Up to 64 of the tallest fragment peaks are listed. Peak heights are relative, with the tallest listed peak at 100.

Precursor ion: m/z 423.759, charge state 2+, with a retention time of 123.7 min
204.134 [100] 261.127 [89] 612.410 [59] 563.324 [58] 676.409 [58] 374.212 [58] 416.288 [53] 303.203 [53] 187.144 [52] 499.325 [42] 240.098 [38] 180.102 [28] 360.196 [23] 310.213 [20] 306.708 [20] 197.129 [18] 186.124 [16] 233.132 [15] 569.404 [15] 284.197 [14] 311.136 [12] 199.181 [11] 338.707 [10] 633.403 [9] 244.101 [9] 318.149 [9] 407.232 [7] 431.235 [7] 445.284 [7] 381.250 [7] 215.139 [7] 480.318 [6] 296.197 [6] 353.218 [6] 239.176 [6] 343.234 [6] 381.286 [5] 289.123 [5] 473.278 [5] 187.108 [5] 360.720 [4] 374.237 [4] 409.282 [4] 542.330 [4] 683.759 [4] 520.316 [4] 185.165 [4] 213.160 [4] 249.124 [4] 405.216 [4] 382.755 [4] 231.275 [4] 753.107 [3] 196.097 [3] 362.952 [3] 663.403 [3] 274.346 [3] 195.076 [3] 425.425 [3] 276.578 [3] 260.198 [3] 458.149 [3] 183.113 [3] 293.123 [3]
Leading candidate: GLLM[Oxidation]LVGK, confident
Theoretical neutral mass: 845.5045 Da | Explained intensity: 55% | Bond coverage: 5 of 7 | Protein's organism: Chlorobaculum tepidum | Neutral mass: 845.503 Da | Residues the ladder does not order: G1-L2, G7-K8
Peak labels:
y2-H2O: 186.12
y2-NH3: 187.11
y2: 204.13
b3: 284.20
y3: 303.20
y6-CH4SO++: 306.71
y6++: 338.71
M[Oxidation]LV internal: 360.20
LLM[Oxidation] internal: 374.21
y4: 416.29
b4: 431.24
LM[Oxidation]LV internal: 473.28
b5-CH4SO: 480.32
y5-CH4SO: 499.33
y5: 563.32
y6-CH4SO: 612.41
y6: 676.41

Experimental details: Sample origin: Chlorobaculum tepidum TLS. Conditions of this sample: material: whole cell lysate; time: 40 hours post incubation. Proteolytic enzyme: trypsin. Fragmentation | HCD.